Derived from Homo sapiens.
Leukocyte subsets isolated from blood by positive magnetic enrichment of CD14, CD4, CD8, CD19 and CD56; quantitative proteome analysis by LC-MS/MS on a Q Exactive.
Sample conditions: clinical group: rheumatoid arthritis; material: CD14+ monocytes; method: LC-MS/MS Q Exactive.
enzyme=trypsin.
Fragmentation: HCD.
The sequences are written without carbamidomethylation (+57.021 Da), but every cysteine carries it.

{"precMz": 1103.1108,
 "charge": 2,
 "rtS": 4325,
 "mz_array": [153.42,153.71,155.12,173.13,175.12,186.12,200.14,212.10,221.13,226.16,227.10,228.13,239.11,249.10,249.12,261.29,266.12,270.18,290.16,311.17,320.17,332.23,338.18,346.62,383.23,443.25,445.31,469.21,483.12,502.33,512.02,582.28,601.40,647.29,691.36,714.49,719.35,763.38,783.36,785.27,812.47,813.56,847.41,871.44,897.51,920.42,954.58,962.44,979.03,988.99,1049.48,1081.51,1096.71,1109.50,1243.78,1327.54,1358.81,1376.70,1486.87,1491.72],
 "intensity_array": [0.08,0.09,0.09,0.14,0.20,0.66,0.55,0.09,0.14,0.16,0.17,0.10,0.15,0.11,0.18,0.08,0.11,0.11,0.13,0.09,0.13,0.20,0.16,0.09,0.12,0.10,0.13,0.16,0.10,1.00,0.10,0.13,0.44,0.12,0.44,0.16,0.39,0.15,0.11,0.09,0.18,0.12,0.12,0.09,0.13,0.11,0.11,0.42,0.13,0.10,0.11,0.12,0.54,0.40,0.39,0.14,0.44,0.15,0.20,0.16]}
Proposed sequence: TFYGLHQDFPSVVLVGLGKK
How sure: very high, 99%
Theoretical neutral mass: 2204.1994 Da
Mass error: +3.5 ppm
Intensity explained: 66%
Source protein: Cytosol aminopeptidase (LAP3, P28838)
Location: 85-104
Organism: Homo sapiens
Observed mass: 2204.207 Da
Explained peaks: y3 (332.23); y4 (445.31); y5 (502.33); y6 (601.40); y7 (714.49); y8 (813.56); y11 (1096.71); y12 (1243.78); y13 (1358.81); y14 (1486.87); y15++ (812.47); y17++ (897.51); y18++ (979.03); b2 (249.12); b4 (469.21); b6 (719.35); b7 (847.41); b8 (962.44); b9 (1109.50); b11++ (647.29); b13 (1491.72); a2 (221.13); a6 (691.36); a9 (1081.51); GK internal (186.12); GLG internal (228.13); HQ internal (266.12); LVG internal (270.18); PSVV internal (383.23)